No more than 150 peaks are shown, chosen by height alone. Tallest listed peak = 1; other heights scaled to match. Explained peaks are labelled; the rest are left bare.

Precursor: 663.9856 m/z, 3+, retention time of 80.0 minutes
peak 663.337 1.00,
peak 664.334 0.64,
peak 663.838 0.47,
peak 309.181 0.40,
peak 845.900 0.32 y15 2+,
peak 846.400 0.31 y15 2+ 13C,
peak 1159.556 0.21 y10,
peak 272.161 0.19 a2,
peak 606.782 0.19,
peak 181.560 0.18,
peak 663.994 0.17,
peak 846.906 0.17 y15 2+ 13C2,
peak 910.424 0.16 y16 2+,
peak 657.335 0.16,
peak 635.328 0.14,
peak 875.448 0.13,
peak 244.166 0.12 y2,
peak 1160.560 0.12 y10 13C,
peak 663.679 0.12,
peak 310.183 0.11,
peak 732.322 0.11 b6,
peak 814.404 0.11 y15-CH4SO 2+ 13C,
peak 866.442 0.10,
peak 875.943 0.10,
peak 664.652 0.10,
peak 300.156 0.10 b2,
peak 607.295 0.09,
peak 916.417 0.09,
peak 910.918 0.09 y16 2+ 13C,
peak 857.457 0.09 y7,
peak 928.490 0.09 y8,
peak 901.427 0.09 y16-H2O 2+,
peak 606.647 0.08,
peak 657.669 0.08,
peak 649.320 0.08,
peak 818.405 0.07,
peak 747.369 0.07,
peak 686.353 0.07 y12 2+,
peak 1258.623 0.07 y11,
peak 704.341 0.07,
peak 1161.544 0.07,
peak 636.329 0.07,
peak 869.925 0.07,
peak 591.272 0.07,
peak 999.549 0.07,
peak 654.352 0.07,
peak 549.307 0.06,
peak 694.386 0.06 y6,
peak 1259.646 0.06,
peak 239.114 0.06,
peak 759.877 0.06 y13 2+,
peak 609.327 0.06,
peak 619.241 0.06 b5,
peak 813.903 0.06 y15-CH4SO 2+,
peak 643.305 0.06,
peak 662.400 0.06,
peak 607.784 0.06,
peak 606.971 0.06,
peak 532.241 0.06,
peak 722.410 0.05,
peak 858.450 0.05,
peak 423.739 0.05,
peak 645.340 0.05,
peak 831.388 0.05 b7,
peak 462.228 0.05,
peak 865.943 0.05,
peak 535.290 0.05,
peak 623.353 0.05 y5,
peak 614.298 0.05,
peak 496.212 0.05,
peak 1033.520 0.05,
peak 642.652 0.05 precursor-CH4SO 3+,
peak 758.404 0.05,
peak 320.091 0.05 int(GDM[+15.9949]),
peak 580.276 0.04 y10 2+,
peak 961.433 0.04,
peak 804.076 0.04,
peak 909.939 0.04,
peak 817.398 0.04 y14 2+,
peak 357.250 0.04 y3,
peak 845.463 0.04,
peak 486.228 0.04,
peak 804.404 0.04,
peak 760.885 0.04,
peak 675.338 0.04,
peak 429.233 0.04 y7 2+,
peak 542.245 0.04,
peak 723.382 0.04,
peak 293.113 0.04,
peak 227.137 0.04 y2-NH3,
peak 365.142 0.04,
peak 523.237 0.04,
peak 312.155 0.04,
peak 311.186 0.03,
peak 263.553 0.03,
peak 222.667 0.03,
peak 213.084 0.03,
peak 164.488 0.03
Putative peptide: [+57.0215]-IEGDM[+15.9949]IVC[+57.0215]AAYAHELPK
Confidence: 0.55
Other contenders: IE[+57.0215]GDM[+15.9949]IVC[+57.0215]AAYAHELPK (confidence 0.15)
The fragments leave the site open.
Precursor neutral mass: 1988.935 Da

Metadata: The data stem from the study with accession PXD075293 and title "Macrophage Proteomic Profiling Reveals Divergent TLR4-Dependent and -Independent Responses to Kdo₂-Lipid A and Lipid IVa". The sample derives from Mus musculus. Recorded for this sample: strain: immortalized bone-marrow-derived macrophages (iBMDM); material: cells; genotype: wild type; treatment: Pam3CSK4 priming then transfected Kdo2-lipid A (double stimulation); time: 6 h priming then 24 h transfection. For digestion, trypsin was used. MS instrument: LTQ Orbitrap Elite | fragmentation: HCD.